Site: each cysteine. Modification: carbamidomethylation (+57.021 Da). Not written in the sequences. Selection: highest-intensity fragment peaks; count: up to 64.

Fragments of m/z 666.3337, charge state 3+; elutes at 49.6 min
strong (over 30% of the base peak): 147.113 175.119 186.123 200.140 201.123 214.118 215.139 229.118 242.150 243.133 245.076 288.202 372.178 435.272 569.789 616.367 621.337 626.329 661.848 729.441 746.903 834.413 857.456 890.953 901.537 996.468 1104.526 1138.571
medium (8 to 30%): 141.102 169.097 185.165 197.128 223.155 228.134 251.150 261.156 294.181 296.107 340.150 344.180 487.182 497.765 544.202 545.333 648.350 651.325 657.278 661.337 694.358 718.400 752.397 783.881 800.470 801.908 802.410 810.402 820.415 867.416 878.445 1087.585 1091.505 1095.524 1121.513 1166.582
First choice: EDLM(ox)GLAIGSHGANIQQAR (99%)
Monoisotopic mass: 1995.9796 Da | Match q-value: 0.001 | Protein match: Agenet-like domain-containing protein (100121281, A0A7M7HC41) | Residues: 252-270 | Protein's organism: Nasonia vitripennis | Observed mass: 1995.979 Da
Peaks accounted for: 175.119 y1 | 857.456 y8 | 497.765 y9++ | 1138.571 y11 | 569.789 y11++ | 626.329 y12++ | 661.848 y13++ | 718.400 y14++ | 746.903 y15++ | 820.415 y16++ | 245.076 b2 | 340.150 b3-H2O | 487.182 b4-H2O | 544.202 b5-H2O | 867.416 b17-H2O++ | 242.150 int. GLA

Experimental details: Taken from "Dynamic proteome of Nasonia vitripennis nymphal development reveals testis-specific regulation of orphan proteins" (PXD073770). In terms of species, the sample is from Nasonia vitripennis. Peptides were produced with trypsin as the protease. What were the spectra measured on? Q Exactive HF.